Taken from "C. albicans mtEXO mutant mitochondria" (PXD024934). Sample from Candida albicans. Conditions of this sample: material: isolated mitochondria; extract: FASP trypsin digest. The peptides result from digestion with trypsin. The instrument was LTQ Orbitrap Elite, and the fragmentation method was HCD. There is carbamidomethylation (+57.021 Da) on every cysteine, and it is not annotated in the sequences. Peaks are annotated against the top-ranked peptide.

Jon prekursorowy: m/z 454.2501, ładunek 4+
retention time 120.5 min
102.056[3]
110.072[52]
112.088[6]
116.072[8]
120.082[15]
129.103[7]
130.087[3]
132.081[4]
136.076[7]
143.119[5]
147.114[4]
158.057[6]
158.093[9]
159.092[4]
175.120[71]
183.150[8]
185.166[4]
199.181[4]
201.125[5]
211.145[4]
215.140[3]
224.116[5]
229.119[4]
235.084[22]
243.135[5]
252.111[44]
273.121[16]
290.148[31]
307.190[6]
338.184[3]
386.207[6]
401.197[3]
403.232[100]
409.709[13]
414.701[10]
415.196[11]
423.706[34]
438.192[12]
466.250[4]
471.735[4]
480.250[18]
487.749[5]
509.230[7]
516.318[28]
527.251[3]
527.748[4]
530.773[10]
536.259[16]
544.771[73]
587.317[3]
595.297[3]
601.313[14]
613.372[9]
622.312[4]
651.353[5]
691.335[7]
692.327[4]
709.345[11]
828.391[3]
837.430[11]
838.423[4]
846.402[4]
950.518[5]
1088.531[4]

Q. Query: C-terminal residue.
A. Arginine, symbol R.

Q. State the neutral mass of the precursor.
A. 1812.971 Da, the result of (m/z minus 1.00728) times 4.

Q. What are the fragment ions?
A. 175.12 y1 | 290.15 y2 | 403.23 y3 | 516.32 y4 | 613.37 y5 | 307.19 y5^2 | 252.11 b2 | 438.19 b3 | 509.23 b4 | 622.31 b5 | 709.35 b6 | 846.40 b7 | 423.71 b7^2 | 480.25 b8^2 | 1088.53 b9 | 544.77 b9^2 | 601.31 b10^2 | 158.09 y1-NH3 | 273.12 y2-NH3 | 386.21 y3-NH3 | 235.08 b2-NH3 | 691.34 b6-H2O | 828.39 b7-H2O | 414.70 b7-H2O^2 | 415.20 b7-NH3^2 | 471.74 b8-NH3^2 | 536.26 b9-NH3^2 | 224.12 a2 | 183.15 internal LP-CO | 201.13 internal LS | 211.15 internal LP | 215.14 internal LE-CO | 229.12 internal LD | 243.14 internal LE | 338.18 internal LSH | 102.06 immonium E | 110.07 immonium H | 112.09 immonium R-NH3 | 159.09 immonium W

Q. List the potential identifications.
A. NHWALSHLELPLLDR - firm, 99%